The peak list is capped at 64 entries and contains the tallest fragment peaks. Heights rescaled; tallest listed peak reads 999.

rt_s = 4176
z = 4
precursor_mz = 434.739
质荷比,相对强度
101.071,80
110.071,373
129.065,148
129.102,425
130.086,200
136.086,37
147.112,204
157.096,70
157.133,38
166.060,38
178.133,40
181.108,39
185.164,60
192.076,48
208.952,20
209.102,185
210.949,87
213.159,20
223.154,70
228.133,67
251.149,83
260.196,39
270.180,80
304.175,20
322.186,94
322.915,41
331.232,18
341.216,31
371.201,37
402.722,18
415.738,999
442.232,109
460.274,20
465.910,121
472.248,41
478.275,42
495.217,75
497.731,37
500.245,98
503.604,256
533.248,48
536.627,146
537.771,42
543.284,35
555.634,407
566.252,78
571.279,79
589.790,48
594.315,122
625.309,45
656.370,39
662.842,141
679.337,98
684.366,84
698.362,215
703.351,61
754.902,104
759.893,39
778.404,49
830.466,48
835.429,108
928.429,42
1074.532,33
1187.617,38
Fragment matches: a2 (101.071), imm H (110.071), b2 (129.065), y1-H2O (129.102), y1-NH3 (130.086), y1 (147.112), GV internal (157.096), AH-CO internal (181.108), VL-CO internal (185.164), AH internal (209.102), VL internal (213.159), HL-CO internal (223.154), b3 (228.133), HL internal (251.149), y2 (260.196), GVL internal (270.180), LAH internal (322.186), y3 (331.232), b4 (341.216), DVR internal (371.201), y14++++ (402.722), y7++ (415.738), y11+++ (442.232), y4 (460.274), y12+++ (465.910), HLED internal (495.217), EDVR internal (500.245), y13+++ (503.604), y14+++ (536.627), y9++ (537.771), y15+++ (555.634), y10++ (594.315), y11++ (662.842), y12++ (698.362), b13++ (703.351), y13++ (754.902), y7 (830.466), y9 (1074.532), y10 (1187.617)
Best match: AGVLAHLEDVRDEALK
P(correct): 0.99
Elemental formula: C75H126N22O25
Cleavages seen: 12 of 15
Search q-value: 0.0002
Observed mass: 1734.927 Da
Order taken from the database: E8-D9, V10-D12

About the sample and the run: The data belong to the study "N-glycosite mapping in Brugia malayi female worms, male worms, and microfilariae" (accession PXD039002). organism=Brugia malayi. Proteolysis was carried out with trypsin. Run on Q Exactive, fragmented with HCD.